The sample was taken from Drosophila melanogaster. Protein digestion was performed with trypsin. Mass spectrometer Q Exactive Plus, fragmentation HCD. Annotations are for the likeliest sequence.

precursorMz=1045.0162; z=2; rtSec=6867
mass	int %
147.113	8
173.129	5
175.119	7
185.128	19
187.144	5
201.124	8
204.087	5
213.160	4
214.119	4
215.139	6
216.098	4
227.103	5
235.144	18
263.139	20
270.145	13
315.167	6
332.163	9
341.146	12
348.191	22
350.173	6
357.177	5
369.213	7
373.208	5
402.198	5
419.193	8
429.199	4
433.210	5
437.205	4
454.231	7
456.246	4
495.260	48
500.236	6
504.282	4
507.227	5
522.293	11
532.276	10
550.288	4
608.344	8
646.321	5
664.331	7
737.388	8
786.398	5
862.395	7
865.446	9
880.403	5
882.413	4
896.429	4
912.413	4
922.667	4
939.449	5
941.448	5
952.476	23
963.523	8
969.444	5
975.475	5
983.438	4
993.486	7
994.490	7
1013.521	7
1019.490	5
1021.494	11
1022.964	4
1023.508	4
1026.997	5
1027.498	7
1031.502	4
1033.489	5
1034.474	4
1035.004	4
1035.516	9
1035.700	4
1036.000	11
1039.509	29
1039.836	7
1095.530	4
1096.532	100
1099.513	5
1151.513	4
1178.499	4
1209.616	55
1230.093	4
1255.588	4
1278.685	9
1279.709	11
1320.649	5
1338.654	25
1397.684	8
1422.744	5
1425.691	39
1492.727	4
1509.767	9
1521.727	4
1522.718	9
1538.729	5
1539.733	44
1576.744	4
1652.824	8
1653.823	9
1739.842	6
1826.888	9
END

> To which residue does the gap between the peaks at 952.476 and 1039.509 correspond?
That is a gap of 87.033, so it matches serine (S) (residue mass 87.032).

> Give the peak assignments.
185.128 (y1 +R[Label:13C(6)15N(4)]); 348.191 (y2 +Y); 495.260 (y3 +F); 608.344 (y4 +I); 737.388 (y5 +E); 865.446 (y6 +Q); 952.476 (y7 +S); 1039.509 (y8 +S); 1096.532 (y9 +G); 1209.616 (y10 +L); 1338.654 (y11 +E); 1425.691 (y12 +S); 1539.733 (y13 +N); 1652.824 (y14 +L); 1739.842 (y15 +S); 1826.888 (y16 +S); 263.139 (b2 +VY); 350.173 (b3 +S); 437.205 (b4 +S); 550.288 (b5 +L); 664.331 (b6 +N); 880.403 (b8 +SE); 993.486 (b9 +L); 1021.494 (y8-H2O); 1320.649 (y11-H2O); 1521.727 (y13-H2O); 1522.718 (y13-NH3); 332.163 (b3-H2O); 419.193 (b4-H2O); 532.276 (b5-H2O); 646.321 (b6-H2O); 862.395 (b8-H2O); 975.475 (b9-H2O); 1033.489 (b10-NH3); 1576.744 (b15-H2O); 235.144 (a2); 522.293 (a5); 1036.000 (prec-H2O++); 173.129 (internal-SL-CO); 201.124 (internal-SL); 216.098 (internal-SQ); 315.167 (internal-SLN); 402.198 (internal-SSLN); 994.490 (b9 M+1); 1653.823 (y14 M+1)

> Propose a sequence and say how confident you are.
- VYSSLNSELGSSQEIFYR[Label:13C(6)15N(4)] (99%)

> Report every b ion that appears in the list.
b2, b3, b4, b5, b6, b8 and b9.

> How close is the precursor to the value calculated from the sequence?
Taking 1045.0092 as the calculated m/z, the error equals +6.7 ppm.

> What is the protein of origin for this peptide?
Dolichyl-diphosphooligosaccharide--protein glycosyltransferase subunit 2 (OstDelta, Q7K110), residues 113 to 130.